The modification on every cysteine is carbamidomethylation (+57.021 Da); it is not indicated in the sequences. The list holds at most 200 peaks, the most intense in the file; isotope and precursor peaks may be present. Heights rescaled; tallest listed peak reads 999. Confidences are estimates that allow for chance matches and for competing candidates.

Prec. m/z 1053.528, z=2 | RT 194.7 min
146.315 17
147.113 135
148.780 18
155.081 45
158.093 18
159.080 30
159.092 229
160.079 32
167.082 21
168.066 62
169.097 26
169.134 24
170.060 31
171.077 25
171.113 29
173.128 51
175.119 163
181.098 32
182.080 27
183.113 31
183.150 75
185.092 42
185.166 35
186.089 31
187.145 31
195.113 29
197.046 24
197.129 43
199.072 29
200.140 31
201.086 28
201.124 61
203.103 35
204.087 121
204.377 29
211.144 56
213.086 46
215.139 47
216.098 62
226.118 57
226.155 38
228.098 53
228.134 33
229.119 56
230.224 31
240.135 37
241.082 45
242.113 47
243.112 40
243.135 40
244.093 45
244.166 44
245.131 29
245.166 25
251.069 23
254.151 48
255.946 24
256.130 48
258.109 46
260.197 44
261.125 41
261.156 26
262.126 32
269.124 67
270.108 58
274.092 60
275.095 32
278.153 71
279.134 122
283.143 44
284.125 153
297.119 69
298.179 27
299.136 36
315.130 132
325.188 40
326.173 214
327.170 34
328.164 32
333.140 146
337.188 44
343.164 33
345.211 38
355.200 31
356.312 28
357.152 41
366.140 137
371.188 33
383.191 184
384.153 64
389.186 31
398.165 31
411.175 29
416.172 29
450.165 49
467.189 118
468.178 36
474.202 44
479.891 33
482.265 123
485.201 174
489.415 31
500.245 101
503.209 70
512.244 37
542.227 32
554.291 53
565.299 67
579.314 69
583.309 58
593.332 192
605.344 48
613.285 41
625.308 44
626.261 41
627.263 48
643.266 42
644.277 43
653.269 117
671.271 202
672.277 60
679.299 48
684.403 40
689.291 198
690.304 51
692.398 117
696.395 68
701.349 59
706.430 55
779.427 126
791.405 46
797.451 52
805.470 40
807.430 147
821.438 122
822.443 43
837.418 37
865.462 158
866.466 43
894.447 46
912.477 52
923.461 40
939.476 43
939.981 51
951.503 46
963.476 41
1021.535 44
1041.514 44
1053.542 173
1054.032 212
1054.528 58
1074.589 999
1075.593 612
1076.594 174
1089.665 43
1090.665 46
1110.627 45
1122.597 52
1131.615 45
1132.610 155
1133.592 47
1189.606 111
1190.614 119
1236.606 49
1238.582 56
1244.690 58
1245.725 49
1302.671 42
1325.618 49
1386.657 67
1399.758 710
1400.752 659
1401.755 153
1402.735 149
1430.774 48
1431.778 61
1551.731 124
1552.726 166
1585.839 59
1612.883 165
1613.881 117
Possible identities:
* STGSSTWPLDPGVEVTLTMK (0.99)
Modifications: none; Chemical formula: C92H148N22O32S; Monoisotopic mass: 2105.0351 Da; Explained intensity: 40%; Backbone bonds with an ion: 11 of 19; Source protein: Protein-arginine deiminase type-4 (PADI4, Q9UM07); Protein positions: 62-81; Stretches of unproven order: S1-S4, S5-T6, P11-V13, T16-T18
What each peak is: 147.113 is y1 | 159.092 is imm. W | 171.077 is b2-H2O | 228.098 is b3-H2O | 254.151 is internal PGV | 261.125 is y2-NH3 | 270.108 is internal DPG | 278.153 is y2 | 315.130 is b4-H2O | 326.173 is internal PLD | 333.140 is b4 | 383.191 is internal LDPG | 503.209 is b6-H2O | 579.314 is internal PLDPGV | 583.309 is internal PGVEVT | 593.332 is y5 | 689.291 is b7-H2O | 692.398 is y6 | 821.438 is y7 | 822.443 is y7+i | 1074.589 is y10 | 1075.593 is y10+i | 1076.594 is y10+2i | 1189.606 is y11 | 1190.614 is y11+i | 1302.671 is y12 | 1399.758 is y13 | 1400.752 is y13+i | 1401.755 is y13+2i | 1585.839 is y14

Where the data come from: The sample was sourced from Homo sapiens. Recorded for this sample: material: colon mucosa biopsy (sigmoid); clinical group: ulcerative colitis (non-inflamed tissue); method: nanoLC C18, Q Exactive Plus, positive DDA, label-free. enzyme=trypsin. The technique used to fragment the peptides was HCD.